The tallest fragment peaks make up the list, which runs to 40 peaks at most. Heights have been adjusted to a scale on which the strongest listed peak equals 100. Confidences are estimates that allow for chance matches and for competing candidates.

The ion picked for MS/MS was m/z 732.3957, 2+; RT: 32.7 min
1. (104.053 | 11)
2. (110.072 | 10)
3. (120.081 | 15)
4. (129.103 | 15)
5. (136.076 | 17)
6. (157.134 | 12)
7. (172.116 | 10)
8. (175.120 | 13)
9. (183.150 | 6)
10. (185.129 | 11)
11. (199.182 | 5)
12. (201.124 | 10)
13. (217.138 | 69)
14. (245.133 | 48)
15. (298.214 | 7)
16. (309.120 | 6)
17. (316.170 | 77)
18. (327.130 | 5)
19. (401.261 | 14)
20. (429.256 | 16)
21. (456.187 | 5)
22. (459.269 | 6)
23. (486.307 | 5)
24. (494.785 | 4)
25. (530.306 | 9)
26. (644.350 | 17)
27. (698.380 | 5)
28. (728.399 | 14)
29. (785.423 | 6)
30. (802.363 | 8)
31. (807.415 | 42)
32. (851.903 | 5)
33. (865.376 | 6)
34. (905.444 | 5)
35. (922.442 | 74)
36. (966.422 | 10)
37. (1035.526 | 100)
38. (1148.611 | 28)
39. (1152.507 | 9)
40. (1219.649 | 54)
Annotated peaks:
y1 +R	175.120
y4 +GNL	459.269
y5 +A	530.306
y6 +N	644.350
y7 +Y	807.415
y8 +D	922.442
y9 +I	1035.526
y10 +I	1148.611
y11 +A	1219.649
b2 +MI	245.133
b3 +A	316.170
b4 +I	429.256
a2	217.138
a4	401.261
internal-IA-CO	157.134
internal-IA	185.129
internal-IAI	298.214
imm. M	104.053
imm. Y	136.076
Assignment: MIAIIDYNAGNLR
P(correct): 99%
Close rivals: none
Modifications: none
Calculated monoisotopic mass: 1462.7602 Da
Share of listed intensity explained: 79%
Backbone bonds with an ion: 9 of 12
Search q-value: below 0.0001
Protein match: Imidazole glycerol phosphate synthase subunit HisH 1 (hisH1, P61782)
Protein positions: 1-13
Species: Methanococcus maripaludis
Precursor neutral mass: 1462.777 Da

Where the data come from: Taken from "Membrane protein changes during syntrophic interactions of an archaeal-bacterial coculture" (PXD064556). Species in the dataset: Nitratidesulfovibrio vulgaris str. Hildenborough and Methanococcus maripaludis S2. For digestion, trypsin was used. MS instrument: Orbitrap Exploris 480 | fragmentation: HCD.